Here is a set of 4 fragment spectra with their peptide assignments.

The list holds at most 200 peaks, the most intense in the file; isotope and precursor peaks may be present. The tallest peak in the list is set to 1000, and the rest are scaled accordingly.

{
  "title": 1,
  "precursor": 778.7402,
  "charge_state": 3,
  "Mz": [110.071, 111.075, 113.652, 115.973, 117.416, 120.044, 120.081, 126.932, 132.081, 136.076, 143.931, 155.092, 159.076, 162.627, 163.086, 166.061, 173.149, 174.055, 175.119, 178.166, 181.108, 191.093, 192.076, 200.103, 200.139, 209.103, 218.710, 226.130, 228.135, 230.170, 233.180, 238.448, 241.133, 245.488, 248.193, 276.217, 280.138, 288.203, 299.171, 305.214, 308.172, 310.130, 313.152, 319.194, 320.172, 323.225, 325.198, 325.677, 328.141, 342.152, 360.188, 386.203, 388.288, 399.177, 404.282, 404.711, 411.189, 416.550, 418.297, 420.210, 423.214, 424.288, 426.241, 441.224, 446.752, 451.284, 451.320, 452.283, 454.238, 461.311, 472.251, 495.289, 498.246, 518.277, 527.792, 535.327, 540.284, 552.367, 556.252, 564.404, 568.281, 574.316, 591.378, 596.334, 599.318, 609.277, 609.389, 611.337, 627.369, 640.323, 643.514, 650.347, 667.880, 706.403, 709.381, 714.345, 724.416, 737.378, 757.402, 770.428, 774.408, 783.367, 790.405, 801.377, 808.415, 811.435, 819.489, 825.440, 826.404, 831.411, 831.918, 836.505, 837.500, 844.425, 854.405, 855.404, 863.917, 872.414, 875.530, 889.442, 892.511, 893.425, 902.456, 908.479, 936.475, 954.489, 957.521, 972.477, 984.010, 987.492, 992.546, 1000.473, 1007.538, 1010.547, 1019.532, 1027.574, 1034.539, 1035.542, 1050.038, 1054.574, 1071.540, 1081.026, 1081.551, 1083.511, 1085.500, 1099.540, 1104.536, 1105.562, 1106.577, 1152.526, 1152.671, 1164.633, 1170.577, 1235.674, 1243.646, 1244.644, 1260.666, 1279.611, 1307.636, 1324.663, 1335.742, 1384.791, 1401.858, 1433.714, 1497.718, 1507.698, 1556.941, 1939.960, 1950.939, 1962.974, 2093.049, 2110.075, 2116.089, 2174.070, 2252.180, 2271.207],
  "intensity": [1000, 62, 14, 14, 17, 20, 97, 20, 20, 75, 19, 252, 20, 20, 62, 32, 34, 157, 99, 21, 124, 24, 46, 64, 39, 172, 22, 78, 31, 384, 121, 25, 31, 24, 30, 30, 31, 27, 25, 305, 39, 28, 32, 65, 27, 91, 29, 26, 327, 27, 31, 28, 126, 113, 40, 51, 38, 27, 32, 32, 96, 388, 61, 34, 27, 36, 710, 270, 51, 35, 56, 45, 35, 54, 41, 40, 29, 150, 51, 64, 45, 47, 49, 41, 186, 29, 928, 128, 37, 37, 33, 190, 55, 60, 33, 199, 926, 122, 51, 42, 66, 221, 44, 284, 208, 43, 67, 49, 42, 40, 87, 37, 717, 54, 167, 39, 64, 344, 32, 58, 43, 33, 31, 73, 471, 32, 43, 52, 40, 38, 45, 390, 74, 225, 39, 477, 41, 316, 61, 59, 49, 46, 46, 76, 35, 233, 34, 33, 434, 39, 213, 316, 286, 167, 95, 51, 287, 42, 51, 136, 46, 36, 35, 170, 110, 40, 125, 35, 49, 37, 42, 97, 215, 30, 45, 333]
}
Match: (+304.21)-FM(+15.99)DSAQVAHW(+3.99)LDGTK(+304.21)
Confidence in the match: fairly confident, 90%
Assignments: 451.320 = y1, 552.367 = y2, 609.389 = y3, 724.416 = y4, 837.500 = y5, 1027.574 = y6, 1164.633 = y7, 1235.674 = y8, 452.283 = b1, 599.318 = b2, 714.345 = b3, 801.377 = b4, 872.414 = b5, 1000.473 = b6, 1099.540 = b7, 1170.577 = b8, 1307.636 = b9, 1497.718 = b10, 591.378 = y3-H2O, 706.403 = y4-H2O, 819.489 = y5-H2O, 1010.547 = y6-NH3, 650.347 = b3-CH4SO, 737.378 = b4-CH4SO, 783.367 = b4-H2O, 808.415 = b5-CH4SO, 854.405 = b5-H2O, 936.475 = b6-CH4SO, 1035.542 = b7-CH4SO, 1106.577 = b8-CH4SO, 1243.646 = b9-CH4SO, 1433.714 = b10-CH4SO, 424.288 = a1, 844.425 = a5, 972.477 = a6, 1071.540 = a7, 757.402 = p-CH4SO(3+), 159.076 = internal SA, 181.108 = internal AH-CO, 200.103 = internal AQ, 200.139 = internal QV-CO, 209.103 = internal AH, 228.135 = internal QV, 299.171 = internal AQV, 308.172 = internal VAH, 328.141 = internal HW(+3.99), 386.203 = internal SAQV, 399.177 = internal AHW(+3.99), 441.224 = internal HW(+3.99)L, 498.246 = internal VAHW(+3.99), 556.252 = internal HW(+3.99)LD, 110.071 = H immonium, 120.081 = F immonium, 305.214 = cleaved tag, 111.075 = H immonium+i, 855.404 = b5-H2O+i, 1244.644 = b9-CH4SO+i

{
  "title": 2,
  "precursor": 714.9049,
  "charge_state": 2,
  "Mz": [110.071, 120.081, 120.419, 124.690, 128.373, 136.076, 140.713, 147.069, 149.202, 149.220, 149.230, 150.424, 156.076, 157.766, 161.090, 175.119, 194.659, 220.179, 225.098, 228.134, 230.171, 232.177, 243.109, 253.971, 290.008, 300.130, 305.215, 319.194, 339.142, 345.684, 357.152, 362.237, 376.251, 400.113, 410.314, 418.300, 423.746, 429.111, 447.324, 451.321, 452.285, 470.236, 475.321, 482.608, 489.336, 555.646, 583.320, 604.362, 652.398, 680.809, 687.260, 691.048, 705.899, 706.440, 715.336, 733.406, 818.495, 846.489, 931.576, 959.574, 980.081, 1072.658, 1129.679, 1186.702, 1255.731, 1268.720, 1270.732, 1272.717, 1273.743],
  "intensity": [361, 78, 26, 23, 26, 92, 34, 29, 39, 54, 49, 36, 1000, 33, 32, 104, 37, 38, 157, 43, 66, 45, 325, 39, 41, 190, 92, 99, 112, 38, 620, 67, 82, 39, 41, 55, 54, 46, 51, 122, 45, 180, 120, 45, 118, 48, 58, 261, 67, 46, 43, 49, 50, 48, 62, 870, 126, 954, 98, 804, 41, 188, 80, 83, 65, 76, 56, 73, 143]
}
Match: (+304.21)-GLEELLIGGSH
Confidence in the match: confident, 99%
Assignments: 156.076 = y1, 243.109 = y2, 300.130 = y3, 357.152 = y4, 470.236 = y5, 583.320 = y6, 362.237 = b1, 475.321 = b2, 604.362 = b3, 733.406 = b4, 846.489 = b5, 959.574 = b6, 1072.658 = b7, 1129.679 = b8, 1186.702 = b9, 1273.743 = b10, 225.098 = y2-H2O, 339.142 = y4-H2O, 1255.731 = b10-H2O, 447.324 = a2, 818.495 = a5, 931.576 = a6, 705.899 = p-H2O(2+), 228.134 = internal IGG, 110.071 = H immonium, 305.215 = cleaved tag

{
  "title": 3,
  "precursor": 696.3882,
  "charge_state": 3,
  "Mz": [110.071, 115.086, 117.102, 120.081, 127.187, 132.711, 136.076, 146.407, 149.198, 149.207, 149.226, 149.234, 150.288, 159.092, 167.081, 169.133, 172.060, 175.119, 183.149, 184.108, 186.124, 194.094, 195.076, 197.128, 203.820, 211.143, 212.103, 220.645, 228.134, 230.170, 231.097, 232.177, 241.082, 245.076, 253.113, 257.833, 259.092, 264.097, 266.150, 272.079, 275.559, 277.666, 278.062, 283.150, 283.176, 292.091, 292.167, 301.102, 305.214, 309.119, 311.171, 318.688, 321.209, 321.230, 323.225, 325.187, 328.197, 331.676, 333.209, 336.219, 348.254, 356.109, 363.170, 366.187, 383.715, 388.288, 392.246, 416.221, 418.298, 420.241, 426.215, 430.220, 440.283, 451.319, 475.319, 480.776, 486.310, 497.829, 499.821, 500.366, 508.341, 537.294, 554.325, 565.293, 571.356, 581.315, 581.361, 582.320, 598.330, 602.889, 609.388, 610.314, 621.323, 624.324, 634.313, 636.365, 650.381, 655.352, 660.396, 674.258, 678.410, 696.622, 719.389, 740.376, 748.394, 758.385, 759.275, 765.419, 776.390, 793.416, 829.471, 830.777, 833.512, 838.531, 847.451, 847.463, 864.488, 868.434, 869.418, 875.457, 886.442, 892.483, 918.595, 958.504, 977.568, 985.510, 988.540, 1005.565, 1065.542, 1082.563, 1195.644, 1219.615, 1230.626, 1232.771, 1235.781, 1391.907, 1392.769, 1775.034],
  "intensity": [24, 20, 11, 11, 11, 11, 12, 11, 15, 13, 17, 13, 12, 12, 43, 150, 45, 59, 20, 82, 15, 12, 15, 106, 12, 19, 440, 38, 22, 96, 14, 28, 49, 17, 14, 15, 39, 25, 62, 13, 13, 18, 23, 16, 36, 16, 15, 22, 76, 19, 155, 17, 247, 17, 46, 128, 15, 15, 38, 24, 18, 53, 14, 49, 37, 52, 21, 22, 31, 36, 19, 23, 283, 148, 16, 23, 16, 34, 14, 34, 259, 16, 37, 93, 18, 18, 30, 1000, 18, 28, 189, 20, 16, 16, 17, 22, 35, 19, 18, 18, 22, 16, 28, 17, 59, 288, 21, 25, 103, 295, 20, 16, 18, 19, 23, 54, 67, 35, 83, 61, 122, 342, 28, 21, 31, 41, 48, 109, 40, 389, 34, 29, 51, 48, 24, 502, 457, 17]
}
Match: [+304.2071]-YNPNVLPVQC[+45.9877]TGK[+304.2071]
Confidence in the match: fairly confident, 90%
Assignments: 451.319 = y1, 508.341 = y2, 609.388 = y3, 758.385 = y4, 886.442 = y5, 985.510 = y6, 1082.563 = y7, 1195.644 = y8, 598.330 = y8(2+), 582.320 = b2, 793.416 = b4, 892.483 = b5, 1005.565 = b6, 740.376 = y4-H2O, 868.434 = y5-H2O, 869.418 = y5-NH3, 1065.542 = y7-NH3, 565.293 = b2-NH3, 776.390 = b4-NH3, 875.457 = b5-NH3, 988.540 = b6-NH3, 440.283 = a1, 554.325 = a2, 765.419 = a4, 864.488 = a5, 977.568 = a6, 169.133 = internal PV-CO, 183.149 = internal LP-CO, 184.108 = internal NP-CO, 197.128 = internal PV, 211.143 = internal LP, 212.103 = internal NP, 228.134 = internal VQ, 278.062 = internal QC[+45.9877], 311.171 = internal PNV, 325.187 = internal PVQ, 136.076 = Y immonium, 305.214 = cleaved tag

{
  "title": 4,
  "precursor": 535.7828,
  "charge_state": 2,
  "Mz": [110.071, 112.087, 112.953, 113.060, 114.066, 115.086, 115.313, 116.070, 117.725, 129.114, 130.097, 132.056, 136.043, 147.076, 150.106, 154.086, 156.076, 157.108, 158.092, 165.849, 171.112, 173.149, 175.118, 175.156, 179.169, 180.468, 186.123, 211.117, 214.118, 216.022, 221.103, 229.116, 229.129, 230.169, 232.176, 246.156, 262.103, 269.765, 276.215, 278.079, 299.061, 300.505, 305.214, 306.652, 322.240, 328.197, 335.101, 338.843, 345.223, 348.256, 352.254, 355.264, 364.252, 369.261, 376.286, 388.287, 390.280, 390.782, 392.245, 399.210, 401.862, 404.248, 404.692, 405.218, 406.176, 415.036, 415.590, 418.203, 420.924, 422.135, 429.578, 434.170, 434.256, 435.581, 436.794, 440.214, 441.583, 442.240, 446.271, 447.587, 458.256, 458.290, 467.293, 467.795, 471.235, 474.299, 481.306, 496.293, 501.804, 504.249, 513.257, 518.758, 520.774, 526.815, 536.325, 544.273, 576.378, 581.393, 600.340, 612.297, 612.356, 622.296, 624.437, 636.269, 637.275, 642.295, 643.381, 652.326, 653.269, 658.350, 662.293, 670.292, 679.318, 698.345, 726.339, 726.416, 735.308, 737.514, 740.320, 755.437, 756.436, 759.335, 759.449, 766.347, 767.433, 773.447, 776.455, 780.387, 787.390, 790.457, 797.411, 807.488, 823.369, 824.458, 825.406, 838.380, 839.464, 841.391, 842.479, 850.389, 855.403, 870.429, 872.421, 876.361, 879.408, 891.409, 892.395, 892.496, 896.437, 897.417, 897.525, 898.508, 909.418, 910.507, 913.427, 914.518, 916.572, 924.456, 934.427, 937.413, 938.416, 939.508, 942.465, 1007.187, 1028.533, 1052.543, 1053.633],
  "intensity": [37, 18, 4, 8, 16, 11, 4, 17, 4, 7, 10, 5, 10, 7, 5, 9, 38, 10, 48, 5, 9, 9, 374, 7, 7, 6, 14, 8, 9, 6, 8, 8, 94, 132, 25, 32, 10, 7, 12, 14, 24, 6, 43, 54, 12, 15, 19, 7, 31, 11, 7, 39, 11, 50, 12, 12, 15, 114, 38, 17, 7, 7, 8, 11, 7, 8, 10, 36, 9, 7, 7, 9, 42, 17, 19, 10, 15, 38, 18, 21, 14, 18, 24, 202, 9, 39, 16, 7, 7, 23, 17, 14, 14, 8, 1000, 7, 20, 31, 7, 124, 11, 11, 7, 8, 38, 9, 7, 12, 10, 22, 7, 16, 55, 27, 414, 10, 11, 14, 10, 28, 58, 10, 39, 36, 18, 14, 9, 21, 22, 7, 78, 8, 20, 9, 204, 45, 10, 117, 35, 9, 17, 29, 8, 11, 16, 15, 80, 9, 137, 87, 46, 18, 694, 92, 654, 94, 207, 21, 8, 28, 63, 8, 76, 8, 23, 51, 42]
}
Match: (+304.21)-SGM(+31.99)NVAR
Confidence in the match: fairly confident, 90%
Assignments: 175.118 = y1, 246.156 = y2, 345.223 = y3, 622.296 = y5, 679.318 = y6, 392.245 = b1, 612.297 = b3, 726.339 = b4, 825.406 = b5, 896.437 = b6, 157.108 = y1-H2O, 158.092 = y1-NH3, 229.129 = y2-NH3, 328.197 = y3-NH3, 442.240 = y4-NH3, 662.293 = y6-NH3, 364.252 = a1, 698.345 = a4, 797.411 = a5, 335.101 = internal GM(+31.99)N, 434.170 = internal GM(+31.99)NV, 112.087 = R-NH3 immonium, 129.114 = R immonium, 305.214 = cleaved tag

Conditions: This one is from Mus musculus. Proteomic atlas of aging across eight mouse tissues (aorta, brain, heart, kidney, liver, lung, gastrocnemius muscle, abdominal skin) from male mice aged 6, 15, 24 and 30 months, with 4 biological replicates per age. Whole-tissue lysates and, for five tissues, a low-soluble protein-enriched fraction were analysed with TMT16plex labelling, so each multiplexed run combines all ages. The peptides come from proteins digested with trypsin. Analysis was carried out on Orbitrap Fusion Lumos.